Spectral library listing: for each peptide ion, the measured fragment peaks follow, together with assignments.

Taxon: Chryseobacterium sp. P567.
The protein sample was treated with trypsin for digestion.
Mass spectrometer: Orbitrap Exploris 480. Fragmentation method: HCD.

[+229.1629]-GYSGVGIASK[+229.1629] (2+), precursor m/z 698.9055
586.340(100%), 558.345(69%), 473.256(50%), 230.170(39%) intact tag, 202.078(29%)
1242.706(28%), 1240.698(26%), 671.431(19%), 1239.699(13%), 534.345(13%) y3
376.276(11%) y1, 704.451(11%) y5, 463.308(11%) y2, 864.486(11%), 751.401(9%)
750.400(9%) b6, 690.411(9%), 935.522(9%), 359.213(9%), 287.192(9%) b1
948.578(8%), 693.377(8%) b5, 594.310(7%) b4, 1168.659(7%), 450.255(7%) b2
665.379(6%) a5, 836.488(6%), 422.261(5%) a2, 863.483(5%) b7, 861.545(5%)
1111.639(5%), 537.288(4%) b3, 585.357(4%), 445.263(4%), 1022.567(4%)
947.573(3%) y8, 1040.564(3%), 600.357(3%), 860.539(3%) y7, 529.319(3%)
684.410(3%), 188.160(3%), 444.267(3%), 1222.667(3%), 835.485(3%) a7
934.522(3%) b8, 1039.566(3%), 259.197(2%) a1, 175.157(2%), 1225.690(2%)
110.071(2%), 173.150(2%), 804.524(2%), 647.432(2%) y4, 248.181(2%)
509.292(2%) a3, 1224.689(2%), 138.080(2%), 331.218(2%), 1167.646(2%)
1164.471(1%), 120.081(1%), 1021.548(1%) b9, 654.404(1%), 376.246(1%)
677.364(1%), 603.402(1%), 136.076(1%) Imm-Y, 612.355(1%), 186.153(1%)
230.185(1%), 541.318(1%), 803.517(1%) y6, 542.350(1%), 1238.698(1%)
566.314(1%) a4, 137.857(1%), 137.968(1%)
Assignment confidence: 0.90

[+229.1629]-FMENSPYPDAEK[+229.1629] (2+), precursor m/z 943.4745
844.479(100%), 745.411(90%), 230.170(75%) intact tag, 576.355(64%) y3, 788.434(64%) y5
1048.550(46%) y7, 376.276(40%) y1, 838.395(38%) b5, 377.238(32%) b1, 751.365(32%) b4
744.408(31%), 637.321(30%) b3, 202.078(26%), 1310.591(23%) b9, 1098.511(22%) b7
508.279(21%) b2, 810.400(20%) a5, 934.960(20%) precursor-NH3 2+, 816.483(19%), 843.477(16%)
1135.583(16%) y8, 1070.517(15%) a7, 617.353(15%), 1089.651(15%), 1728.815(13%)
349.243(12%) a1, 505.318(12%) y2, 934.468(12%) precursor-H2O 2+, 218.066(11%), 616.349(10%)
200.055(10%), 717.416(10%), 1249.624(10%) y9, 915.562(10%), 1510.686(9%)
609.326(8%) a3, 1509.708(8%) y11, 589.359(8%), 951.498(8%) y6, 1727.821(7%)
548.361(7%), 1378.671(7%) y10, 677.404(7%), 173.150(7%), 480.284(6%) a2
1656.780(6%), 588.356(6%), 723.368(6%) a4, 477.324(6%), 557.312(6%)
503.266(6%), 175.156(5%), 820.386(5%) b5-H2O, 197.128(5%), 345.197(5%)
869.456(5%), 1711.791(5%), 169.134(4%), 900.590(4%), 136.076(4%) Imm-Y
187.060(4%), 691.378(4%) y4, 450.798(4%), 565.352(4%), 1381.620(4%) b10
657.395(4%), 692.910(3%), 1081.487(3%) b7-NH3, 1293.559(3%) b9-NH3, 615.874(3%)
716.418(3%), 572.361(3%), 776.472(3%), 800.488(3%), 529.835(3%)
899.550(3%), 201.076(3%), 233.129(3%), 188.160(3%), 815.482(3%)
446.244(3%), 248.181(3%), 1710.792(3%), 917.437(2%) b6-H2O, 1232.595(2%) y9-NH3
666.402(2%), 1360.657(2%) y10-H2O, 814.449(2%), 1528.689(2%), 413.166(2%) internal PDAE
116.507(2%), 727.104(2%), 751.450(2%), 847.510(2%), 158.045(2%)
729.420(2%), 186.153(2%), 770.425(2%) y5-H2O, 394.722(2%), 229.167(2%)
Assignment confidence: 0.99

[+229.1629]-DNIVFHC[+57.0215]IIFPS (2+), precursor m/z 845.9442
558.780(100%) b7 2+ isotope, 558.279(85%) b7 2+, 110.071(82%) Imm-H, 818.459(74%) b5, 544.783(65%)
512.774(58%), 544.282(52%), 478.264(47%) b6 2+, 671.393(42%) b4, 203.103(36%) y2
615.322(34%), 487.278(25%), 601.325(23%), 572.324(22%) b3, 486.777(22%)
569.818(21%), 614.822(20%) b8 2+, 120.081(19%) Imm-F, 202.078(17%), 569.316(16%)
955.519(15%) b6, 230.170(14%) intact tag, 600.823(12%), 133.043(12%) Imm-C(cam), 671.864(11%)
464.266(11%), 376.276(10%), 274.122(9%), 246.127(8%), 298.097(8%)
350.171(8%) y3, 782.396(7%), 784.438(7%), 657.868(7%), 544.329(6%) a3
1116.552(6%) b7 isotope, 136.076(6%), 1115.546(5%) b7, 207.087(5%), 188.071(5%)
459.240(5%) b2, 570.382(5%), 445.165(5%) internal FHC[+57.0215], 245.128(5%), 248.181(4%)
928.524(4%) a6 isotope, 285.135(4%), 790.466(4%) a5, 927.523(4%) a6, 1229.635(4%)
336.200(4%), 217.134(4%), 733.450(4%), 994.568(4%), 155.093(4%)
345.197(4%) b1, 789.379(4%), 643.400(4%) a4, 550.271(4%) b7-NH3 2+ isotope, 257.140(3%)
343.254(3%), 1088.548(3%), 270.103(3%), 175.119(3%), 387.207(3%) internal C[+57.0215]II
549.767(3%) b7-NH3 2+, 292.129(3%), 288.203(3%), 110.076(3%), 1342.724(3%)
705.449(3%), 1201.636(3%), 205.096(2%), 409.733(2%), 159.091(2%)
524.265(2%) internal HC[+57.0215]II, 1025.550(2%), 1228.634(2%) b8, 339.202(2%), 169.133(2%)
411.181(2%) internal HC[+57.0215]I, 1087.556(2%) a7, 358.228(2%), 473.328(2%), 315.259(2%)
1024.544(2%), 695.418(2%), 185.091(2%) y2-H2O, 354.155(2%), 554.350(2%)
555.818(2%), 179.092(2%), 183.149(2%), 456.337(2%), 428.260(2%)
1093.642(2%), 559.330(2%), 923.532(2%), 233.164(2%), 657.365(2%)
Assignment confidence: 0.99